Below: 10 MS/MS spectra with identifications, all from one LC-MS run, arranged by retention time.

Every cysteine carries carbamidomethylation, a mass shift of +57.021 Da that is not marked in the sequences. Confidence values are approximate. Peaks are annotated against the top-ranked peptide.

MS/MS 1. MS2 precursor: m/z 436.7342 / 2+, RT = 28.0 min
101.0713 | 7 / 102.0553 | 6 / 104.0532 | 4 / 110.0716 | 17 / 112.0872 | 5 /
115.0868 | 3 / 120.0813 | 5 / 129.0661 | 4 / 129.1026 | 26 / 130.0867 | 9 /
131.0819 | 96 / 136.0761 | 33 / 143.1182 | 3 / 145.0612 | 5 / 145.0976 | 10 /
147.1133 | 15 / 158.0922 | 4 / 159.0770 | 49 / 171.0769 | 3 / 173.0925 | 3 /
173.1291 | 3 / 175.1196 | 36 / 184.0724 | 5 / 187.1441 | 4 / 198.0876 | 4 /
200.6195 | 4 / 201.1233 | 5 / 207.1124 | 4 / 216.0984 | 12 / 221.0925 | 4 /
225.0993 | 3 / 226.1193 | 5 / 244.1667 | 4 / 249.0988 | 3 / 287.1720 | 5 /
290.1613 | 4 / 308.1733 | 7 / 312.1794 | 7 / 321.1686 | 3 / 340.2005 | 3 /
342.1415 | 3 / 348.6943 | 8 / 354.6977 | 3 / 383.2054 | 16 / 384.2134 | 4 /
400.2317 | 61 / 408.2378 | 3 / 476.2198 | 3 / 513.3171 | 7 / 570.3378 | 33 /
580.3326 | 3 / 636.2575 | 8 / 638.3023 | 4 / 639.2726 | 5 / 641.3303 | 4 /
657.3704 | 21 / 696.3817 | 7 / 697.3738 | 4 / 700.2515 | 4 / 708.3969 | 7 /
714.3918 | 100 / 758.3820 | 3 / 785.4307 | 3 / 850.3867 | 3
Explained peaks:
m/z 714.3918: y7+
m/z 131.0819: a2+
m/z 400.2317: y3+
m/z 159.0770: b2+
m/z 175.1196: y1+
m/z 570.3378: y5+
m/z 657.3704: y6+
m/z 383.2054: y3-NH3+
m/z 216.0984: b3+
m/z 348.6943: y7-H2O++
m/z 696.3817: y7-H2O+
m/z 101.0713: immonium Q
m/z 513.3171: y4+
m/z 226.1193: int PQ
m/z 145.0612: int GS
m/z 112.0872: immonium R-NH3
m/z 158.0922: y1-NH3+
m/z 198.0876: b3-H2O+
m/z 384.2134: y8-H2O++
m/z 129.0661: int AG
m/z 785.4307: y8+
m/z 342.1415: b5-H2O+
Best hit: SAGSGLPQR
Estimated confidence: 0.99
Theoretical neutral mass: 871.4512 Da | Matched intensity: 65% | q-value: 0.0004 | Observed mass: 871.454 Da

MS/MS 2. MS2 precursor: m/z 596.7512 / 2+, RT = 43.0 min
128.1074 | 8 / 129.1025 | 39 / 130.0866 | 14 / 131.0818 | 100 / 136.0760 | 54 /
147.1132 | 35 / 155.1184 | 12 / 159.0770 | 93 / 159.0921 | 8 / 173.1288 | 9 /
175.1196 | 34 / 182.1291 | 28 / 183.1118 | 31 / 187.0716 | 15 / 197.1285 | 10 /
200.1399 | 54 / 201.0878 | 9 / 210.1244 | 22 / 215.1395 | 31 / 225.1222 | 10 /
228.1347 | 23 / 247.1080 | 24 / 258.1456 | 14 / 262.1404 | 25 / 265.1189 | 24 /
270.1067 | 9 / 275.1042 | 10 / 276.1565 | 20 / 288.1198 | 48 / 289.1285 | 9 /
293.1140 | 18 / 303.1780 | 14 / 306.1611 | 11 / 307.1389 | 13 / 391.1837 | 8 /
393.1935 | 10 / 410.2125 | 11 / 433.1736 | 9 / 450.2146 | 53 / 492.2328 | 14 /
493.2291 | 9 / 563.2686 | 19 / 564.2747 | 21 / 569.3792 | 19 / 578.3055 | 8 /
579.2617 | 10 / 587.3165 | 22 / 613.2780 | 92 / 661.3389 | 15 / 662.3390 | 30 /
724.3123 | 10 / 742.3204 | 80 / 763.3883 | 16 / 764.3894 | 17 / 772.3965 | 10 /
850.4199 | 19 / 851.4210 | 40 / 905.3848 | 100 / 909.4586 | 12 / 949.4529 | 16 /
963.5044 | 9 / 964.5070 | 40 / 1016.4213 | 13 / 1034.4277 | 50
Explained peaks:
m/z 905.3848: y7+
m/z 131.0818: a2+
m/z 159.0770: b2+
m/z 613.2780: y5+
m/z 742.3204: y6+
m/z 136.0760: immonium Y
m/z 450.2146: y4+
m/z 1034.4277: y8+
m/z 288.1198: b3+
m/z 175.1196: y1+
m/z 265.1189: int EY-CO
m/z 293.1140: int EY
m/z 307.1389: y5++
m/z 1016.4213: y8-H2O+
m/z 306.1611: y2+
m/z 275.1042: int EY-H2O
m/z 724.3123: y6-H2O+
m/z 393.1935: y3+
m/z 433.1736: b4-H2O+
m/z 270.1067: b3-H2O+
m/z 201.0878: int AE
Best hit: SAEYEYGSMR
Estimated confidence: 0.99
Theoretical neutral mass: 1191.4866 Da | Matched intensity: 51% | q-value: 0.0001 | Observed mass: 1191.488 Da
Apparently also in the isolation window: QVISTVATDEK/2 at m/z 595.82, with y1+ 147.1132, b2+ 228.1347, y2+ 276.1565, y3+ 391.1837, y4+ 492.2328, y5+ 563.2686, y6+ 662.3390, y7+ 763.3883, y8+ 850.4199, y9+ 963.5044

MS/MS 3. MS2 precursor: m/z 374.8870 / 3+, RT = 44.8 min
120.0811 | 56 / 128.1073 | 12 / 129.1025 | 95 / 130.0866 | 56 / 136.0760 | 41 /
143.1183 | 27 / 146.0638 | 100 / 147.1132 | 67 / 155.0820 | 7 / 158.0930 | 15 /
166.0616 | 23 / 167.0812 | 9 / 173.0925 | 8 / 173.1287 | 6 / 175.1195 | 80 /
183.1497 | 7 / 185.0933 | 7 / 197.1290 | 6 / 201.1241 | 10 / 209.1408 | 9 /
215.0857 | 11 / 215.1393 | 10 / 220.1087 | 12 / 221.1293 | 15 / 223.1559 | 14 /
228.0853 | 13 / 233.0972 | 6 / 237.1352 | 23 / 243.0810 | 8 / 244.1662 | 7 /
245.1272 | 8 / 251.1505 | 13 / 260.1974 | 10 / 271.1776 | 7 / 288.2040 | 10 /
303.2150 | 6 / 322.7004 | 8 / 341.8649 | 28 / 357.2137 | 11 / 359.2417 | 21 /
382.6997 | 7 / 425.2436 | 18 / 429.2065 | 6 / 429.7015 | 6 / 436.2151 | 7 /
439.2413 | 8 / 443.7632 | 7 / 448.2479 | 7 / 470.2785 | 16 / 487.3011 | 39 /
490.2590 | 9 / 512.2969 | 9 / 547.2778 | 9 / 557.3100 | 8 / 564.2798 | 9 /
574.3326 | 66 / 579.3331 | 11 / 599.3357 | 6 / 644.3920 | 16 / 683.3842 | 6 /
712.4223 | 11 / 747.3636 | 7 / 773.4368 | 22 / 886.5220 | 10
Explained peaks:
m/z 129.1025: y1-H2O+
m/z 147.1132: y1+
m/z 130.0866: y1-NH3+
m/z 341.8649: y8+++
m/z 237.1352: b2+
m/z 773.4368: y6+
m/z 644.3920: y5+
m/z 260.1974: y2+
m/z 886.5220: y7+
m/z 512.2969: y8++
m/z 209.1408: a2+
m/z 322.7004: y5++
m/z 443.7632: y7++
Best hit: VHLEMRPIK
Estimated confidence: 0.99
Theoretical neutral mass: 1121.6379 Da | Matched intensity: 30% | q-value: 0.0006 | Observed mass: 1121.639 Da

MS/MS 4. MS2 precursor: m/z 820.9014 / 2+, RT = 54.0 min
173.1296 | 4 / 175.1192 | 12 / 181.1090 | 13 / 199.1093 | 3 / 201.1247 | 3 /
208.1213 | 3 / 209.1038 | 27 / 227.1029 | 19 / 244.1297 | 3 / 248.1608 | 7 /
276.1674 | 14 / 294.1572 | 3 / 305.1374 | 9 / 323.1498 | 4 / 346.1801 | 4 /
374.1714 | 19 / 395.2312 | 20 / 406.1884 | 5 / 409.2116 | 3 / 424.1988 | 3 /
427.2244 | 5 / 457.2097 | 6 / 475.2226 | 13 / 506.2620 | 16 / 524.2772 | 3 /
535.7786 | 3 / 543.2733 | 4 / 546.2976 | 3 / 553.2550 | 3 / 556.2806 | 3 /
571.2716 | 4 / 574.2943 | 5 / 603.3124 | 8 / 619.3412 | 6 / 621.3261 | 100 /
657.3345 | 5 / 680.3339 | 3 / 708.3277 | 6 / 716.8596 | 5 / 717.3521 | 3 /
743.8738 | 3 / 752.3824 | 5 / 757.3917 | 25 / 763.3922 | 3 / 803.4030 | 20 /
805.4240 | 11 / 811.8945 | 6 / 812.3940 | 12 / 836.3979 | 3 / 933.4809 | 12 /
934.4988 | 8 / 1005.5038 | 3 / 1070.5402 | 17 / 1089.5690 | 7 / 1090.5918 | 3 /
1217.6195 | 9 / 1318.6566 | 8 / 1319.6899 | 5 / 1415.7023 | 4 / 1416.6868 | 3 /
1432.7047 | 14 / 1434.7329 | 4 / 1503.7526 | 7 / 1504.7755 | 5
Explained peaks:
m/z 209.1038: b2+
m/z 1070.5402: y8+
m/z 506.2620: y4+
m/z 276.1674: y2+
m/z 1432.7047: y11+
m/z 181.1090: a2+
m/z 812.3940: precursor-NH3++
m/z 933.4809: y7+
m/z 175.1192: y1+
m/z 805.4240: y6+
m/z 1217.6195: y9+
m/z 305.1374: b3-H2O+
m/z 1318.6566: y10+
m/z 1503.7526: y12+
m/z 708.3277: b6+
m/z 811.8945: precursor-H2O++
m/z 619.3412: y5+
m/z 752.3824: y12++
m/z 406.1884: b4-H2O+
m/z 716.8596: y11++
m/z 543.2733: a5+
m/z 571.2716: b5+
m/z 1415.7023: y11-NH3+
m/z 323.1498: b3+
m/z 680.3339: a6+
m/z 424.1988: b4+
m/z 535.7786: y8++
m/z 836.3979: b7+
m/z 743.8738: y12-NH3++
m/z 553.2550: b5-H2O+
Best hit: HANTFHQWLTETR
Estimated confidence: 0.99
Theoretical neutral mass: 1639.7855 Da | Matched intensity: 43% | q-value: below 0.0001 | Observed mass: 1639.788 Da

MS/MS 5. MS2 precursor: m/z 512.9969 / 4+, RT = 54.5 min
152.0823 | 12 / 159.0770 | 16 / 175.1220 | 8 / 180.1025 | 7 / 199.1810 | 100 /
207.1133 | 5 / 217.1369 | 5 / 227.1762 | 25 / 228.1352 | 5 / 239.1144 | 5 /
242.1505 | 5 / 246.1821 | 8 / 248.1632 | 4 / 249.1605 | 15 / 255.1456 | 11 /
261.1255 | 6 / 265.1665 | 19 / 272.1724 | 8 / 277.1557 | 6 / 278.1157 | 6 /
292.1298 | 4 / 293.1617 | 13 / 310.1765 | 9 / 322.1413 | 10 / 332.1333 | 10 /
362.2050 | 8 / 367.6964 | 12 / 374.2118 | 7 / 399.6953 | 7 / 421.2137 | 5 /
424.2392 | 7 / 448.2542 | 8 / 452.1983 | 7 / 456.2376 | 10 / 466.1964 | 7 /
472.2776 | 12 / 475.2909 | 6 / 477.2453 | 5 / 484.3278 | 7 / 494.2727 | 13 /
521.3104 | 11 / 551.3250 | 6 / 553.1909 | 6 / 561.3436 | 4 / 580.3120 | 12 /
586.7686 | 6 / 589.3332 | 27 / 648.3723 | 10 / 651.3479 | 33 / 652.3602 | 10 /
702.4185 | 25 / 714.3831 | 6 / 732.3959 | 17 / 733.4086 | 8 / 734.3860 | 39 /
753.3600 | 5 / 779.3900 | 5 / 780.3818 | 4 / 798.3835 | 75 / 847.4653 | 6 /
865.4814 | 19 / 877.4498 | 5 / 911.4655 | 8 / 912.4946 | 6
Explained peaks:
m/z 310.1765: y2+
m/z 466.1964: b8++
m/z 714.3831: y5+
m/z 586.7686: b10++
m/z 551.3250: y4+
m/z 877.4498: y6+
m/z 239.1144: b4++
m/z 421.2137: y3-NH3+
Best hit: TTHHEMGHIQYYLQYK
Estimated confidence: 0.90
Theoretical neutral mass: 2047.9574 Da | Matched intensity: 6% | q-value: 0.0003 | Observed mass: 2047.958 Da
Apparently also in the isolation window: LIM(ox)AGNYVK/2 at m/z 512.78, with b2+ 227.1762, y2+ 246.1821, b3+ 374.2118, y5+ 580.3120, y6+ 651.3479, y7+ 798.3835, y8+ 911.4655

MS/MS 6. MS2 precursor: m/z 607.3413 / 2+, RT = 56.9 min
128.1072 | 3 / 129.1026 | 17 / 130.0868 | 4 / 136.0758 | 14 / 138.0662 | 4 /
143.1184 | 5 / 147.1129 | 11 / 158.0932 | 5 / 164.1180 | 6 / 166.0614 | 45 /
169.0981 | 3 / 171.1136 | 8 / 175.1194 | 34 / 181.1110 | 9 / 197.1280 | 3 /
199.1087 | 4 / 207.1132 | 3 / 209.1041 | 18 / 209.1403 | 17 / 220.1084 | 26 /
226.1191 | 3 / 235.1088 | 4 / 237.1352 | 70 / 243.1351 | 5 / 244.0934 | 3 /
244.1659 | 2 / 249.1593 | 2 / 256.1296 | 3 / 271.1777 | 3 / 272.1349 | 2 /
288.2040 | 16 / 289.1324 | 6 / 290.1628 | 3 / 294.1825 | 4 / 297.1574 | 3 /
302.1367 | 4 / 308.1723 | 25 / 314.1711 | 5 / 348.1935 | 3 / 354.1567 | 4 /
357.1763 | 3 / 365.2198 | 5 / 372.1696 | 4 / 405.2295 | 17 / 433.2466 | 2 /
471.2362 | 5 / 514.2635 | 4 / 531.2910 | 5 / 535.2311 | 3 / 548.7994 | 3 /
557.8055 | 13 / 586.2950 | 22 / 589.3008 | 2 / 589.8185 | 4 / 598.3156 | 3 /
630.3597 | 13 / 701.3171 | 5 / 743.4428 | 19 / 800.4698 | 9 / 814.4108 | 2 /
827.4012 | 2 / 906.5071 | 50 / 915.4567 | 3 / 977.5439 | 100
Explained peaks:
m/z 977.5439: y8+
m/z 237.1352: b2+
m/z 906.5071: y7+
m/z 175.1194: y1+
m/z 308.1723: b3+
m/z 743.4428: y6+
m/z 209.1041: int HA
m/z 209.1403: a2+
m/z 288.2040: y2+
m/z 136.0758: immonium Y
m/z 557.8055: y9++
m/z 630.3597: y5+
m/z 158.0932: y1-NH3+
m/z 243.1351: int EL
m/z 531.2910: y4+
m/z 471.2362: b4+
m/z 514.2635: y4-NH3+
m/z 235.1088: int AY
m/z 372.1696: int HAY
m/z 548.7994: y9-H2O++
m/z 244.0934: int NE
m/z 271.1777: y2-NH3+
m/z 348.1935: int AYI
m/z 357.1763: int NEL
m/z 290.1628: b3-H2O+
m/z 207.1132: int AY-CO
Best hit: VHAYIVNELR
Estimated confidence: 0.99
Theoretical neutral mass: 1212.6615 Da | Matched intensity: 62% | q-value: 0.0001 | Observed mass: 1212.668 Da

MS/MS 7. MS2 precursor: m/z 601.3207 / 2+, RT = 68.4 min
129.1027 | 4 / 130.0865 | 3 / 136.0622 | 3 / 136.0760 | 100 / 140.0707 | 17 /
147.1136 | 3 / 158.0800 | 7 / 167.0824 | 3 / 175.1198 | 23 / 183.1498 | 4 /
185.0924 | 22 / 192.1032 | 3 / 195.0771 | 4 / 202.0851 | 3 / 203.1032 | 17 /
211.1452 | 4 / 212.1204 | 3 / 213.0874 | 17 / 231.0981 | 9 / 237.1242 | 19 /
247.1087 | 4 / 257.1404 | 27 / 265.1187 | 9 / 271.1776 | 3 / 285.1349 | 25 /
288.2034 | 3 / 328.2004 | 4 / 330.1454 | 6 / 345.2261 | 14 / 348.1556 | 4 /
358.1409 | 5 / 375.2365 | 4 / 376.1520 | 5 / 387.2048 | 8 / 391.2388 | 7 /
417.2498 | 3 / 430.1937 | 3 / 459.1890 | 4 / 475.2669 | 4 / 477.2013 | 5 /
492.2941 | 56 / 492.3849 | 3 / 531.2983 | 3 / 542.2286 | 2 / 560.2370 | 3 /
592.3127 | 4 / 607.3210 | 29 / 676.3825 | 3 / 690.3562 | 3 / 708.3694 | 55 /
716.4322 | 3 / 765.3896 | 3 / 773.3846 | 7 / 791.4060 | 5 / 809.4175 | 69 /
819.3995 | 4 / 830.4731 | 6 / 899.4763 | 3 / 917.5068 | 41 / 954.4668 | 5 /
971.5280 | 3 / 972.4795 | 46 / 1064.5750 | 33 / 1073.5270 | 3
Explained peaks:
m/z 917.5068: y8+
m/z 1064.5750: y9+
m/z 257.1404: a2+
m/z 285.1349: b2+
m/z 175.1198: y1+
m/z 830.4731: y7+
m/z 375.2365: y3+
m/z 592.3127: precursor-H2O++
m/z 288.2034: y2+
m/z 716.4322: y6+
m/z 271.1776: y2-NH3+
m/z 430.1937: int SNDL
Best hit: HFSNDLISLR
Estimated confidence: 0.99
Theoretical neutral mass: 1200.6251 Da | Matched intensity: 22% | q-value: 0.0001 | Observed mass: 1200.627 Da
Apparently also in the isolation window: ETYTTDFGIR/2 at m/z 601.79, with b2+ 231.0981, y3+ 345.2261, y4+ 492.2941, y5+ 607.3210, y6+ 708.3694, y7+ 809.4175, y8+ 972.4795, y9+ 1073.5270

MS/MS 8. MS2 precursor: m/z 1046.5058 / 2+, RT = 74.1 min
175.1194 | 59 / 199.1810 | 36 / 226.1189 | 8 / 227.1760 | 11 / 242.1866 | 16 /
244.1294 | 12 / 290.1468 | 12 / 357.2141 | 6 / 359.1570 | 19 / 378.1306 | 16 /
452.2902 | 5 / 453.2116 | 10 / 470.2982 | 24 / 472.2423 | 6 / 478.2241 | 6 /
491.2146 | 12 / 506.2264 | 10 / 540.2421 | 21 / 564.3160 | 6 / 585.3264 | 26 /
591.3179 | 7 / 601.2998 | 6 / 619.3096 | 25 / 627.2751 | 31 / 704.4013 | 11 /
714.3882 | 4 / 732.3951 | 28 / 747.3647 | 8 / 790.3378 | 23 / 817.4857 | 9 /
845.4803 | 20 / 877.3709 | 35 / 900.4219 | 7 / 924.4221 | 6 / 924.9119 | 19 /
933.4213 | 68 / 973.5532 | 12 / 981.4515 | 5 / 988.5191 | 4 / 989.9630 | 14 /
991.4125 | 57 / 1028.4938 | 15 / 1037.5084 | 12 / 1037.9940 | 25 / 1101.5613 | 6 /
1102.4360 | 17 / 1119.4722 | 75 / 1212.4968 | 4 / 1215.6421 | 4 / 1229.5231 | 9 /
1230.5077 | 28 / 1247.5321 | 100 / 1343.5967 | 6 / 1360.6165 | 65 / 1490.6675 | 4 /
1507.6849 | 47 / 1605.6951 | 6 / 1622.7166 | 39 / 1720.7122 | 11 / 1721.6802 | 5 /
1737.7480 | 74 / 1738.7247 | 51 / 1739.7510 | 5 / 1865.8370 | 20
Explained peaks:
m/z 1247.5321: y10+
m/z 1119.4722: y9+
m/z 1737.7480: y14+
m/z 933.4213: y15++
m/z 1360.6165: y11+
m/z 175.1194: y1+
m/z 991.4125: y8+
m/z 1507.6849: y12+
m/z 1622.7166: y13+
m/z 199.1810: a2+
m/z 877.3709: y7+
m/z 627.2751: y5+
m/z 732.3951: b6+
m/z 1230.5077: y10-NH3+
m/z 585.3264: b5+
m/z 1037.9940: precursor-NH3++
m/z 470.2982: b4+
m/z 790.3378: y6+
m/z 540.2421: y4+
m/z 845.4803: b7+
m/z 1865.8370: y15+
m/z 359.1570: int KDD
m/z 924.9119: y15-NH3++
m/z 242.1866: int LK
m/z 378.1306: int DDF
m/z 989.9630: y16++
m/z 244.1294: int KD
m/z 491.2146: int DDFL
m/z 1037.5084: precursor-H2O++
m/z 290.1468: y2+
m/z 1720.7122: y14-NH3+
m/z 227.1760: b2+
m/z 704.4013: a6+
m/z 506.2264: int KDDF
m/z 453.2116: y3+
m/z 1229.5231: y10-H2O+
m/z 817.4857: a7+
m/z 357.2141: int LKD
m/z 472.2423: int LKDD
m/z 1605.6951: y13-NH3+
m/z 1343.5967: y11-NH3+
m/z 924.4221: y15-H2O++
m/z 981.4515: y16-NH3++
m/z 452.2902: b4-H2O+
m/z 1490.6675: y12-NH3+
m/z 1215.6421: b10+
m/z 714.3882: b6-H2O+
Best hit: LLKDDFLQQNSYSSYDR
Estimated confidence: 0.99
Theoretical neutral mass: 2090.9909 Da | Matched intensity: 86% | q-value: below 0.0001 | Observed mass: 2090.997 Da

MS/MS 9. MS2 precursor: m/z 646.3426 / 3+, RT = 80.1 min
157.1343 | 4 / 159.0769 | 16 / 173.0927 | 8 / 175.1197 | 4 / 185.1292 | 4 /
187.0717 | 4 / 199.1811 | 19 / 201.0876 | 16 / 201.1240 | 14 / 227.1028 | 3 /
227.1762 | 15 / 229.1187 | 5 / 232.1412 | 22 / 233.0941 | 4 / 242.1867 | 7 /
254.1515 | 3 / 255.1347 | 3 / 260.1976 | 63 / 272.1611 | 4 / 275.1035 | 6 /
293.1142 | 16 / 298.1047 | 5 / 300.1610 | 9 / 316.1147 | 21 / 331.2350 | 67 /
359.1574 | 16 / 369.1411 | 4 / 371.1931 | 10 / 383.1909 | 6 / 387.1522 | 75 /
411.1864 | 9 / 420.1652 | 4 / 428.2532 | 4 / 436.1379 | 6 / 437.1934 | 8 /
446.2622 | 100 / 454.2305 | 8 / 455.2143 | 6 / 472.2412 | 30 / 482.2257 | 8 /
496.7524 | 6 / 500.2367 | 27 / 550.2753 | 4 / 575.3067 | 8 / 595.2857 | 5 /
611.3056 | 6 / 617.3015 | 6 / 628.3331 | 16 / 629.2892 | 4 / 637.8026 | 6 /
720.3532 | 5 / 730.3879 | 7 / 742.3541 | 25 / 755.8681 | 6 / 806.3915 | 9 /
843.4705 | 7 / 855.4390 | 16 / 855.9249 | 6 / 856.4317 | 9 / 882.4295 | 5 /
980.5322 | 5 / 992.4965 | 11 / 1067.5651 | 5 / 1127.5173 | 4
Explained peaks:
m/z 232.1412: y2+
m/z 199.1811: a2+
m/z 227.1762: b2+
m/z 856.4317: y16++ 13C
m/z 806.3915: y15++
m/z 730.3879: y6+
m/z 843.4705: y7+
m/z 755.8681: y14++
m/z 855.9249: y16++
m/z 617.3015: y5+
m/z 1067.5651: y9+
m/z 720.3532: y13++
m/z 980.5322: y8+
m/z 175.1197: y1+
Best hit: ILVTAADDASHLIQQEGR
Estimated confidence: 0.90
Theoretical neutral mass: 1936.0014 Da | Matched intensity: 15% | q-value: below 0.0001 | Observed mass: 1936.006 Da

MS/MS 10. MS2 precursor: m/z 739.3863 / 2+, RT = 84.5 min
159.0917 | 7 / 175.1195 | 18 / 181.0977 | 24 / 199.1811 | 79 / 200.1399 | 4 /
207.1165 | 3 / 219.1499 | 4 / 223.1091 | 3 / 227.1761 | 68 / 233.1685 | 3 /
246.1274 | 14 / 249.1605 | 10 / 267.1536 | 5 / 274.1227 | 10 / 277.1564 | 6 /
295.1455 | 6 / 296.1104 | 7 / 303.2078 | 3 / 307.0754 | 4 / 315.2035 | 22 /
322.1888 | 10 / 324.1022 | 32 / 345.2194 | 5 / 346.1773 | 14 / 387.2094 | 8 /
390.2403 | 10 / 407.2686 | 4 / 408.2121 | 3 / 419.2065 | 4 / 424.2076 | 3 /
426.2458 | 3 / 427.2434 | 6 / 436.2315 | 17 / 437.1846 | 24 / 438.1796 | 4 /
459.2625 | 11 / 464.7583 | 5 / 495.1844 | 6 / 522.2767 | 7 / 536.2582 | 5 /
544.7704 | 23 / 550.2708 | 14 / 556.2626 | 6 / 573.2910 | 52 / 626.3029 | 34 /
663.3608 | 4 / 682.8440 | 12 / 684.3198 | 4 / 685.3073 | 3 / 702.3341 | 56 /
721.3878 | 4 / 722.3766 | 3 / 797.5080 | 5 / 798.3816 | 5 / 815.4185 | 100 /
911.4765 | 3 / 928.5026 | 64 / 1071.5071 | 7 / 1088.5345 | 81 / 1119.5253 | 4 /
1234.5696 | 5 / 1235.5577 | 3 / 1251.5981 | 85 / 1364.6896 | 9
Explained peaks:
m/z 815.4185: y6+
m/z 1251.5981: y9+
m/z 1088.5345: y8+
m/z 199.1811: a2+
m/z 227.1761: b2+
m/z 928.5026: y7+
m/z 702.3341: y5+
m/z 573.2910: y4+
m/z 626.3029: y9++
m/z 324.1022: int YC
m/z 437.1846: int LYC
m/z 544.7704: y8++
m/z 175.1195: y1+
m/z 436.2315: y3+
m/z 550.2708: b4+
m/z 246.1274: int CI-CO
m/z 682.8440: y10++
m/z 390.2403: b3+
m/z 274.1227: int CI
m/z 322.1888: y2+
m/z 249.1605: int LY-CO
m/z 1364.6896: y10+
m/z 387.2094: int CIL
m/z 522.2767: a4+
m/z 1071.5071: y8-NH3+
m/z 277.1564: int LY
m/z 556.2626: y4-NH3+
m/z 1234.5696: y9-NH3+
m/z 536.2582: y8-NH3++
m/z 464.7583: y7++
m/z 684.3198: y5-H2O+
m/z 419.2065: y3-NH3+
m/z 663.3608: b5+
m/z 408.2121: y6++
m/z 685.3073: y5-NH3+
m/z 911.4765: y7-NH3+
Best hit: ILYCILEHNFR
Estimated confidence: 0.99
Theoretical neutral mass: 1476.7548 Da | Matched intensity: 84% | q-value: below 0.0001 | Observed mass: 1476.758 Da

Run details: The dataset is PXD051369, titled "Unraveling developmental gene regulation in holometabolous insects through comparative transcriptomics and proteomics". Organism(s): Bombyx mori. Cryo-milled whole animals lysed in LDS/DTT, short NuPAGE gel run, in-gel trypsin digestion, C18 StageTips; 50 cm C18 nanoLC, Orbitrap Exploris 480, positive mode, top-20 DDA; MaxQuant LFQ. Experimental condition: material: whole animal; time: pupa, day 3 post-pupation; stage: pupa. Digestion enzyme: trypsin. The fragmentation method was HCD, and the measurements were made on Orbitrap Exploris 480.